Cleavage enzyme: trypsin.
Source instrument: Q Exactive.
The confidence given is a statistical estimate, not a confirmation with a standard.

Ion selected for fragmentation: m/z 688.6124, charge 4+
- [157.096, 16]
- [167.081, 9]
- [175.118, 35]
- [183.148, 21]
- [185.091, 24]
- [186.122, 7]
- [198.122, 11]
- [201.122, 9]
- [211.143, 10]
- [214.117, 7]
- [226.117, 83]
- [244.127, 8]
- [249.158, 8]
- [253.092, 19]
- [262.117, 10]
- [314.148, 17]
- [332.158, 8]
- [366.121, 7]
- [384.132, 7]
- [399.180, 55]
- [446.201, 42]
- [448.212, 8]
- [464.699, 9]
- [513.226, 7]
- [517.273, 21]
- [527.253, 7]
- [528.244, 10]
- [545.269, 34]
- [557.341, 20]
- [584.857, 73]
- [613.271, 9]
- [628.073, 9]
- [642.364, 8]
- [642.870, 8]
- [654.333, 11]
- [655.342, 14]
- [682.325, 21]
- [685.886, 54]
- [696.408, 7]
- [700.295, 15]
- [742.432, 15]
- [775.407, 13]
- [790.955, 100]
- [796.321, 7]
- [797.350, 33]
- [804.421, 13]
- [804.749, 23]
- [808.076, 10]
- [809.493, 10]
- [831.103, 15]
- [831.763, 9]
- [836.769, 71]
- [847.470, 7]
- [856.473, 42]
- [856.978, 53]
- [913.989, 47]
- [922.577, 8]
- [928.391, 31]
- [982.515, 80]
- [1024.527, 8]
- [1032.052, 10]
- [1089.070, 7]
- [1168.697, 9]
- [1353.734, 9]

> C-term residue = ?
R = arginine.

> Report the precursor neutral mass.
2750.420 Da. Working: subtract the proton mass 1.00728 from the m/z, then multiply by 4.

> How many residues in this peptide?
It contains 26 residues.

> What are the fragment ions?
internal-PS-CO = 157.096, internal-PS-H2O = 167.081, y1 = 175.118, internal-PI-CO = 183.148, internal-PS = 185.091, y3-H2O(2+) = 186.122, internal-IS = 201.122, internal-PI = 211.143, internal-NV = 214.117, b3-H2O = 226.117, b3 = 244.127, internal-HD = 253.092, internal-FN = 262.117, internal-PSF-H2O = 314.148, internal-PSF = 332.158, internal-HDM = 384.132, internal-PSFN = 446.201, internal-PSFNV = 545.269, y5 = 557.341, y11(2+) = 584.857, y12(2+) = 642.364, y12(2+)+i = 642.870, y18(3+) = 655.342, b13-H2O(2+) = 682.325, y13(2+) = 685.886, y6-NH3 = 696.408, y14(2+) = 742.432, y21(3+) = 775.407, y15(2+) = 790.955, y22(3+) = 804.421, y22(3+)+i = 804.749, y7-NH3 = 809.493, y23(3+) = 836.769, y16-H2O(2+) = 847.470, y16(2+) = 856.473, y16(2+)+i = 856.978, y17(2+) = 913.989, y8-NH3 = 922.577, y18(2+) = 982.515, y19(2+) = 1032.052, y20(2+) = 1089.070, y11 = 1168.697, y13-NH3 = 1353.734

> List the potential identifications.
GSVPSFNVHDMPISDGATLIRPATLR - confident, 99%

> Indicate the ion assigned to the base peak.
The peak at m/z 790.955 is assigned to y15(2+), which represents the last 15 residues (PISDGATLIRPATLR), charge 2+.